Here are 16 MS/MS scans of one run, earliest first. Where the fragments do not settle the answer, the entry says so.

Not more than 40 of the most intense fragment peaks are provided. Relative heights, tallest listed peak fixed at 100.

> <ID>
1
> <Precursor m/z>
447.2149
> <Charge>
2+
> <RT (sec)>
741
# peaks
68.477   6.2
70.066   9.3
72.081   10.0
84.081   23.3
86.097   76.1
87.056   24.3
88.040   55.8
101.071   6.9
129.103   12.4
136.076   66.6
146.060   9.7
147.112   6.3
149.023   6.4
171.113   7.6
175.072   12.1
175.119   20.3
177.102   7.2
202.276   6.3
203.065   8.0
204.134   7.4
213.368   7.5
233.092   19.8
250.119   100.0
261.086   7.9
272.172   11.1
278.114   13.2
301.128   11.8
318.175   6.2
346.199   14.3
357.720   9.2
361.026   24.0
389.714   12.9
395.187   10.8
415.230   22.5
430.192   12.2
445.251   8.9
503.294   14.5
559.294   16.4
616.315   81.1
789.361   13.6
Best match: NYGNGNVR [80%] or anything else [20%]
What each peak is: 72.081 imm(V), 87.056 a1, 136.076 imm(Y), 175.119 y1, 250.119 a2, 261.086 b2-NH3, 278.114 b2, 445.251 y4, 559.294 y5, 616.315 y6

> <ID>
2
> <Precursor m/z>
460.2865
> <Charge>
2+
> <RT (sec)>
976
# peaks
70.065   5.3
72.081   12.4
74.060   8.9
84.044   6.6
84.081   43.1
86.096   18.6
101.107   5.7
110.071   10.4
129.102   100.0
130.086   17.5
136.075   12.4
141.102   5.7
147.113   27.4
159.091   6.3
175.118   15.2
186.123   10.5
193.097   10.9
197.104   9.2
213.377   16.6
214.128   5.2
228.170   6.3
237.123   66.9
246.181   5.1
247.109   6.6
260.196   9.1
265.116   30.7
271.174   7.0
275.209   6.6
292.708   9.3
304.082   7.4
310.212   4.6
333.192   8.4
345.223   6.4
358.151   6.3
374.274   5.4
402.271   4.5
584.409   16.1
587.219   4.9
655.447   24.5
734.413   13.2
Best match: TYAPIVKK [85%] or anything else [15%]
Share of listed intensity explained: 72%
Bonds covered: 5 of 7
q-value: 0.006
What each peak is: 70.065 imm(P), 72.081 imm(V), 74.060 a1, 84.081 imm(K-NH3), 86.096 imm(L/I), 101.107 imm(K), 129.102 y1-H2O, 130.086 y1-NH3, 136.075 imm(Y), 147.113 y1, 228.170 int VK, 237.123 a2, 247.109 b2-H2O, 265.116 b2, 275.209 y2, 292.708 y5 2+, 310.212 int PIV, 374.274 y3, 584.409 y5, 655.447 y6

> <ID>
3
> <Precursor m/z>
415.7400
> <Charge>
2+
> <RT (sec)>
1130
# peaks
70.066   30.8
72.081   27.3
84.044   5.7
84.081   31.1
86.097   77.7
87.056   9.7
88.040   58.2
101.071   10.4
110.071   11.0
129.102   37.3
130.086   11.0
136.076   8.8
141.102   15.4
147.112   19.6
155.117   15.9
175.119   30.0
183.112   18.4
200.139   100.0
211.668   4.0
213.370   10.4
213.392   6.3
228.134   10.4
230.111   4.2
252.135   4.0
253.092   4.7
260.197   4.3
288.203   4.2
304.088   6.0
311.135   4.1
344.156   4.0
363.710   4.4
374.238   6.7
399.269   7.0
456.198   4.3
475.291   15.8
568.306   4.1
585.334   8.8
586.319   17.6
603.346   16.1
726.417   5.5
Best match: NIQTNLK [90%]
Share of listed intensity explained: 58%
Bonds covered: 5 of 6
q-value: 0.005
What each peak is: 84.044 imm(Q-NH3), 84.081 imm(K-NH3), 86.097 imm(L/I), 87.056 a1, 101.071 imm(Q), 129.102 y1-H2O, 130.086 y1-NH3, 147.112 y1, 200.139 a2, 228.134 b2, 230.111 int QT, 260.197 y2, 344.156 int QTN, 374.238 y3, 475.291 y4, 585.334 y5-H2O, 586.319 y5-NH3, 603.346 y5

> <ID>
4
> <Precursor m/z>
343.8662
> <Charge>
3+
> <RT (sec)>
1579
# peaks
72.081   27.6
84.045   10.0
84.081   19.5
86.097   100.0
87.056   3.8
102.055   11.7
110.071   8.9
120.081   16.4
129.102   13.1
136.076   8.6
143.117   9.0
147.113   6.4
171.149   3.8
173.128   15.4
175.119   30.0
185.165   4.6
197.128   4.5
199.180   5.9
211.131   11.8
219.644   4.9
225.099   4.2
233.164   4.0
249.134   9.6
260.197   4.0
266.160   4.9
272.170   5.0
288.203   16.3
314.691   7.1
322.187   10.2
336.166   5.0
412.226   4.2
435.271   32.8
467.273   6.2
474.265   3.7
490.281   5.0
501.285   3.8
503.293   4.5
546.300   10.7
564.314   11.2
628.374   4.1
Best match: KHSLEFLR [90%]
Share of listed intensity explained: 62%
Bonds covered: 5 of 7
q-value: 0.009
What each peak is: 84.045 imm(E-H2O), 84.081 imm(K-NH3), 86.097 imm(L/I), 102.055 imm(E), 110.071 imm(H), 120.081 imm(F), 175.119 y1, 225.099 int HS, 249.134 b2-NH3, 266.160 b2, 288.203 y2, 336.166 b3-NH3, 435.271 y3, 546.300 y4-H2O, 564.314 y4

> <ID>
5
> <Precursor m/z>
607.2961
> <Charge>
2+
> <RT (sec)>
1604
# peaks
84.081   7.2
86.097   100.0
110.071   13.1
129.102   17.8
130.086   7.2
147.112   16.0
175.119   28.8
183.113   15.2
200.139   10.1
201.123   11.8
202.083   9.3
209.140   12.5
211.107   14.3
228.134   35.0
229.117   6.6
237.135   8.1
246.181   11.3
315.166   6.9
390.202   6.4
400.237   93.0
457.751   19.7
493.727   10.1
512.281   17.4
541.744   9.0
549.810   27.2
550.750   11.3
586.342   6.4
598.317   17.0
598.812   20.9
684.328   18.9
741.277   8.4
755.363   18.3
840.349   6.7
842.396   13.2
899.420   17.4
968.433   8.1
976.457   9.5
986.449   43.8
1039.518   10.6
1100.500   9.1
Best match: unassigned

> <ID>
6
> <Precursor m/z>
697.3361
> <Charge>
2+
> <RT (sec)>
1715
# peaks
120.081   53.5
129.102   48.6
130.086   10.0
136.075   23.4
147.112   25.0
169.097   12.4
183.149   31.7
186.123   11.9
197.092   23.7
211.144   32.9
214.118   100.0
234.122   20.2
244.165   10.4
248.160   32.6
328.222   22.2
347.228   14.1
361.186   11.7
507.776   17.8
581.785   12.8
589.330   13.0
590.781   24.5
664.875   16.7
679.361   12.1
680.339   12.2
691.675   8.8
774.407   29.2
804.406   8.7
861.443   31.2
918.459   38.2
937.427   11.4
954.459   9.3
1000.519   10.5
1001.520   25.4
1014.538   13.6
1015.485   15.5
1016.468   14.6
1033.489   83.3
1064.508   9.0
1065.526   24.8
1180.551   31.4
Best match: not identified

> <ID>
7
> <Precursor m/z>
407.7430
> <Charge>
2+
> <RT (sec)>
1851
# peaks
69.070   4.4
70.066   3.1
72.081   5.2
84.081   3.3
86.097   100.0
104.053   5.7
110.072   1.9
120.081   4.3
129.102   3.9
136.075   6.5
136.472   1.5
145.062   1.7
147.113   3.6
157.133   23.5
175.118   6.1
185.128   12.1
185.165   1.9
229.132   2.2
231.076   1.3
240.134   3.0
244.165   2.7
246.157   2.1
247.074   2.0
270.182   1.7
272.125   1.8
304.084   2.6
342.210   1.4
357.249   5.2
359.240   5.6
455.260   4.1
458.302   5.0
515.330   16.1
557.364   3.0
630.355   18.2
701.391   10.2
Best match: LADLLNR [60%] or anything else [40%]
What each peak is: 86.097 imm(L/I), 157.133 a2, 175.118 y1, 185.128 b2, 515.330 y4, 630.355 y5, 701.391 y6

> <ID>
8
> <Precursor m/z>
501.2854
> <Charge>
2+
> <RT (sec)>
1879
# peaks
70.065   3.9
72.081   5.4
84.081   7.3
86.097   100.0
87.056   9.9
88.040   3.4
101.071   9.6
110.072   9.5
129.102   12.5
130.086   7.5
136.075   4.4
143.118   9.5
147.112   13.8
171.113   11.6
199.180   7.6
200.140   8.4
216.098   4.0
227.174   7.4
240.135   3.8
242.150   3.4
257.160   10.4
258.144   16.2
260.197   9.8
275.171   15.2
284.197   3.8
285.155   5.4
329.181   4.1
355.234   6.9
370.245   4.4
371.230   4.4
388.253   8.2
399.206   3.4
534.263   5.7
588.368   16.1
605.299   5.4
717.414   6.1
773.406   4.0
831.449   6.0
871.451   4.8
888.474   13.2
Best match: LGNKEEAIK [80%] or anything else [20%]
What each peak is: 84.081 imm(K-NH3), 86.097 imm(L/I), 87.056 imm(N), 129.102 y1-H2O, 130.086 y1-NH3, 143.118 a2, 147.112 y1, 171.113 b2, 240.135 int KE-H2O, 257.160 a3, 258.144 int KE, 260.197 y2, 285.155 b3, 717.414 y6, 831.449 y7, 871.451 y8-NH3, 888.474 y8

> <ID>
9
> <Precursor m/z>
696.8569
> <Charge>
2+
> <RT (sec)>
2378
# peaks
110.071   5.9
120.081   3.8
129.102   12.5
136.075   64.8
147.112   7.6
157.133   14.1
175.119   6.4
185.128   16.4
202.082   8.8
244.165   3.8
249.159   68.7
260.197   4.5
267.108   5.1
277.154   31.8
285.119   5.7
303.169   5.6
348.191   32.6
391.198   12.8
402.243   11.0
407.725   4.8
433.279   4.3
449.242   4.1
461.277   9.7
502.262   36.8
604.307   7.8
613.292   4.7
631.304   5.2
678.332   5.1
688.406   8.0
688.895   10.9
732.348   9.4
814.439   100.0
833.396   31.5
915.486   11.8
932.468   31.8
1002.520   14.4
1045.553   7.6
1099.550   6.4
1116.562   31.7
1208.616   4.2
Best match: YINSTPISDINR [95%]
Share of listed intensity explained: 56%
Bonds covered: 7 of 11
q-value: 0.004
What each peak is: 136.075 imm(Y), 175.119 y1, 202.082 int NS, 249.159 a2, 277.154 b2, 391.198 b3, 402.243 y3, 407.725 y7 2+, 449.242 y8-H2O 2+, 604.307 y5, 814.439 y7, 915.486 y8, 1002.520 y9, 1116.562 y10
Probable second peptide in the scan: AIYIVTTEPNSGK (2+, m/z 696.87): 147.112 y1, 185.128 b2, 348.191 b3, 461.277 b4, 502.262 y5, 631.304 y6, 732.348 y7, 833.396 y8, 932.468 y9, 1045.553 y10, 1208.616 y11

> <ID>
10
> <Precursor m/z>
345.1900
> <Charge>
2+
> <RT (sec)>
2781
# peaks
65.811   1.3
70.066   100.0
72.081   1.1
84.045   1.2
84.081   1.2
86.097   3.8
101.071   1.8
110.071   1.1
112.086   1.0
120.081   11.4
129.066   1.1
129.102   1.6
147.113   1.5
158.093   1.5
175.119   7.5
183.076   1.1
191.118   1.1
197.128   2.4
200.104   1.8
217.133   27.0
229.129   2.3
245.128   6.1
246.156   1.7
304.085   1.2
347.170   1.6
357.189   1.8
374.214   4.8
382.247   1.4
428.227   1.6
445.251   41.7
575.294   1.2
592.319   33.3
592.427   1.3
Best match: no reliable match

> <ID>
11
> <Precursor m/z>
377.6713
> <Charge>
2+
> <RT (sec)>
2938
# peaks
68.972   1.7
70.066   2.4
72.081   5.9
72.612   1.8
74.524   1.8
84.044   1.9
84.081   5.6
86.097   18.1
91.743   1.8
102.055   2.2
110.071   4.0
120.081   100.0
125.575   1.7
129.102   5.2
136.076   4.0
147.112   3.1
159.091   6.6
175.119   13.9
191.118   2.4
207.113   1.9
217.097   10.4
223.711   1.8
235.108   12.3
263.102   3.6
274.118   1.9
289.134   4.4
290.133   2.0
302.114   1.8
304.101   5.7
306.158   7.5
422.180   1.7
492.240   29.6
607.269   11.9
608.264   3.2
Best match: FSDSNGK [35%] or anything else [65%]
What each peak is: 84.081 imm(K-NH3), 120.081 imm(F), 129.102 y1-H2O, 147.112 y1, 207.113 a2, 217.097 b2-H2O, 235.108 b2, 607.269 y6

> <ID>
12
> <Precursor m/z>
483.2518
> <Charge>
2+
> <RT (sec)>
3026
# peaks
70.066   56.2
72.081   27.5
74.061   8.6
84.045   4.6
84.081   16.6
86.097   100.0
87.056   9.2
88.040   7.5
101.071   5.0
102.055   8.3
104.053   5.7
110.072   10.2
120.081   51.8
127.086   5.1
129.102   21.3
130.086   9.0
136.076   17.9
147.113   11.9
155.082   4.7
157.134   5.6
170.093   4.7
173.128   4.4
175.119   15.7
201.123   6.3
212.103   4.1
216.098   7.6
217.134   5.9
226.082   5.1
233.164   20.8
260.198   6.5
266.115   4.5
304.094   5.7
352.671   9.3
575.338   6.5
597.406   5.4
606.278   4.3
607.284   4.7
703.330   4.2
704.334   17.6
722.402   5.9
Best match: NEFTDVLK [75%] or anything else [25%]
What each peak is: 72.081 imm(V), 74.061 imm(T), 84.045 imm(E-H2O), 84.081 imm(K-NH3), 86.097 imm(L/I), 87.056 a1, 88.040 imm(D), 102.055 imm(E), 120.081 imm(F), 129.102 y1-H2O, 130.086 y1-NH3, 147.113 y1, 216.098 a2, 226.082 b2-H2O, 260.198 y2, 575.338 y5, 722.402 y6

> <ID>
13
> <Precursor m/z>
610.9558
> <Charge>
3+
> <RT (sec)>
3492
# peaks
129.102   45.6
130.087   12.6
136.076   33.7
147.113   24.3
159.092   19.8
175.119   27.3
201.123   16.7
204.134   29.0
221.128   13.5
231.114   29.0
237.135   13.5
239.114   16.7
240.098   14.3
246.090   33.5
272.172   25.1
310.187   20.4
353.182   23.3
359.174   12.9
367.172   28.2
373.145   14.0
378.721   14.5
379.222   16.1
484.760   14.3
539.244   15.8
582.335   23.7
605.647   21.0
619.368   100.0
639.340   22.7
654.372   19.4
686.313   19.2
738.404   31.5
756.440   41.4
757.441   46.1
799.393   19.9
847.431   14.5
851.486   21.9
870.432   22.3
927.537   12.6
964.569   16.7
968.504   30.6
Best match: QFNFETGHALFGYDGK [90%]
Share of listed intensity explained: 24%
Bonds covered: 6 of 15
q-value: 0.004
What each peak is: 129.102 y1-H2O, 130.087 y1-NH3, 136.076 imm(Y), 147.113 y1, 204.134 y2, 373.145 b3-NH3, 539.244 y5, 686.313 y6, 799.393 y7, 870.432 y8

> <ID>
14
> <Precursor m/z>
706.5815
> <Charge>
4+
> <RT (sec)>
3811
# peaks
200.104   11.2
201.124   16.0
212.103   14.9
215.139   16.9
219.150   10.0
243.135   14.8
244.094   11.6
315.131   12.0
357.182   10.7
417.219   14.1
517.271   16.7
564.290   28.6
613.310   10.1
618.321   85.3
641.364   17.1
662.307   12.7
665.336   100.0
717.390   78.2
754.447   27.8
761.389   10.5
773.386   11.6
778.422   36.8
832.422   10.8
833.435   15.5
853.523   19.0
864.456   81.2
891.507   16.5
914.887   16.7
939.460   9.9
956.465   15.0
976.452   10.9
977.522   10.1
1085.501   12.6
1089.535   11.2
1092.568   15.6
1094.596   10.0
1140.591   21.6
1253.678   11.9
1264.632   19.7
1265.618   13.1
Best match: unknown

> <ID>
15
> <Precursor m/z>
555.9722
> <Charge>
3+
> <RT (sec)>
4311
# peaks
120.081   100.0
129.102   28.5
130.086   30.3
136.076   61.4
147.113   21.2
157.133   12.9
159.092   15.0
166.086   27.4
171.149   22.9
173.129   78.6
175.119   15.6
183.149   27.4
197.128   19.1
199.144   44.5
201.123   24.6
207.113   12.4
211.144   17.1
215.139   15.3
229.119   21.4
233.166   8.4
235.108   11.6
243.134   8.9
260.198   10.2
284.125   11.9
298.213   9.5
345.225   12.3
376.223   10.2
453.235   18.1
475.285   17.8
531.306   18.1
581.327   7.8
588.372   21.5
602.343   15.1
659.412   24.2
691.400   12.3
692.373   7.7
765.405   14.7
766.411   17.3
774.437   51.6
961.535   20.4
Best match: no confident match

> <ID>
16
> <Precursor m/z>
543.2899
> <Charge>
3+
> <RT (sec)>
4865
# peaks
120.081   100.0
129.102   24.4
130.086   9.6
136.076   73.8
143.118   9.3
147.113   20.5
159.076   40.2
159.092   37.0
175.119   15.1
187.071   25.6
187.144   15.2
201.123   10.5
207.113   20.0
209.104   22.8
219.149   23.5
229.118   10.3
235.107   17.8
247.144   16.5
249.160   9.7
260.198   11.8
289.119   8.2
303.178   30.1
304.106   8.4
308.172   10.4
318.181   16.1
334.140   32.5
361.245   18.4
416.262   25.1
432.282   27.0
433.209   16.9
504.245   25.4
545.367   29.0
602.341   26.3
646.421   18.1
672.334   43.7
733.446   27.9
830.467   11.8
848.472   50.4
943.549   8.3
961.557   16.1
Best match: no reliable match

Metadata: This sample is of Maribacter sp. MAR_2009_72 origin. Conditions of this sample: strain: MAR_2009_72 (DSM 29384); material: cells; medium: HaHa_100V with 0.3 g/L casamino acids; treatment: galactose; dose: 2 g/L; time: harvest at OD600 0.25. Peptides were produced with trypsin as the protease. Spectra were recorded on Q Exactive HF using HCD fragmentation.